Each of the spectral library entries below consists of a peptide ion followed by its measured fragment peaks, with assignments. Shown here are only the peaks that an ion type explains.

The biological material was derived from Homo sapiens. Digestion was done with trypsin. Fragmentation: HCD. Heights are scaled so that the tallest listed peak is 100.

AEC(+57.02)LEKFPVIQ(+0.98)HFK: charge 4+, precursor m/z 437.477
102.055	18	Imm-E
110.071	19	Imm-H
120.081	100	Imm-F
129.102	60	y1-H2O
130.086	13	y1-NH3
133.043	9	Imm-C(cam)
147.112	20	y1
173.092	28	a2
201.086	6	b2
294.181	7	y2
380.190	7	internal IQ(+0.98)H
403.165	3	internal EC(+57.02)L
431.239	13	y3
435.245	9	y7++
542.267	5	y4-H2O
560.281	9	y4
673.364	22	y5
772.431	7	y6
869.489	10	y7
Reliability: 99%